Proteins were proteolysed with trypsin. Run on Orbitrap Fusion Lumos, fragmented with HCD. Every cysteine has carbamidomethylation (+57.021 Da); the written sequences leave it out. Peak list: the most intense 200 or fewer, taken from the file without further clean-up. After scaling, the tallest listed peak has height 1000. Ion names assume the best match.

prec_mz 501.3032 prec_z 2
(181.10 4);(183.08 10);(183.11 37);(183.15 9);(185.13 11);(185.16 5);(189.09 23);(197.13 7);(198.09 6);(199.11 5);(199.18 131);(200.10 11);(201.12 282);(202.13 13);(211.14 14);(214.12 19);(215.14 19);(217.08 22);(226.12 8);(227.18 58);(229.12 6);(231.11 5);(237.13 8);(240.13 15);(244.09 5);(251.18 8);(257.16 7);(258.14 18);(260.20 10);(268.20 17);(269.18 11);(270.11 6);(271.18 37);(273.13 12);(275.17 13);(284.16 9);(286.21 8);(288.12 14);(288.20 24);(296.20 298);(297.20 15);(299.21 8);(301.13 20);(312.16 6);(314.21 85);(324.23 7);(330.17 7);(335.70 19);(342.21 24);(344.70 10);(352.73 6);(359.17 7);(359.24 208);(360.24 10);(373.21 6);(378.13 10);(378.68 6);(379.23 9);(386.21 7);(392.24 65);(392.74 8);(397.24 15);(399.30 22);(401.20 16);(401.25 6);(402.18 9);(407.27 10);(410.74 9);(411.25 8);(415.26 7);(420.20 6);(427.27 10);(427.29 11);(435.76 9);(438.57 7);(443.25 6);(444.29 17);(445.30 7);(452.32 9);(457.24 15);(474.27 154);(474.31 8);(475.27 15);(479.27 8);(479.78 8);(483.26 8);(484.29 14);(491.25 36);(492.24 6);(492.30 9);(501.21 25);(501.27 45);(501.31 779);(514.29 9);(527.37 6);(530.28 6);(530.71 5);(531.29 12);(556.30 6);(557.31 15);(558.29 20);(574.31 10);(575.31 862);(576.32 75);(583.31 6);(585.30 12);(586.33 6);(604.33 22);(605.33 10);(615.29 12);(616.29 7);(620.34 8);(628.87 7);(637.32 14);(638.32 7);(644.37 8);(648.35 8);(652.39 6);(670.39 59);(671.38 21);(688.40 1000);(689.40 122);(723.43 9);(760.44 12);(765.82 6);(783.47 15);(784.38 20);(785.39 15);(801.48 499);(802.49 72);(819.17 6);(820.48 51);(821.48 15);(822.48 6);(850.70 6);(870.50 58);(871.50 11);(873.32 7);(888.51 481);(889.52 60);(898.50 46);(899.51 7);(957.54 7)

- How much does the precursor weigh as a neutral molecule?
  M = (m/z − 1.00728) × 2 = 1000.592 Da.

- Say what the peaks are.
  288.20	y2
359.24	y3
474.27	y4
575.31	y5
688.40	y6
344.70	y6(2+)
801.48	y7
401.25	y7(2+)
888.51	y8
201.12	b2
314.21	b3
427.29	b4
271.18	y2-NH3
342.21	y3-NH3
457.24	y4-NH3
557.31	y5-H2O
558.29	y5-NH3
670.39	y6-H2O
671.38	y6-NH3
335.70	y6-H2O(2+)
783.47	y7-H2O
392.24	y7-H2O(2+)
870.50	y8-H2O
435.76	y8-H2O(2+)
183.11	b2-H2O
296.20	b3-H2O
286.21	a3
399.30	a4
492.30	precursor-H2O(2+)
185.13	int(AL)
189.09	int(TD-CO)
197.13	int(LT-H2O)
199.18	int(IL-CO)
215.14	int(LT)
217.08	int(TD)
227.18	int(IL)
270.11	int(TDA-H2O)
288.12	int(TDA)
312.16	int(LTD-H2O)
330.17	int(LTD)
401.20	int(LTDA)
415.26	int(SILT)
443.25	int(ILTD)
202.13	b2 M+1
297.20	b3-H2O M+1
360.24	y3 M+1
392.74	y7-H2O(2+) M+1
475.27	y4 M+1
576.32	y5 M+1
689.40	y6 M+1
802.49	y7 M+1
871.50	y8-H2O M+1
889.52	y8 M+1

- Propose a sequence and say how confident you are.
  LSILTDALR
How sure: 0.99
Probable co-eluting peptide: HYTVNFGPQHPAAHGVLR/4 at m/z 501.01, with b2 301.13, b3 402.18, y4 444.29, b5 615.29, y6 652.39, y7 723.43, y8 820.48, y9 957.54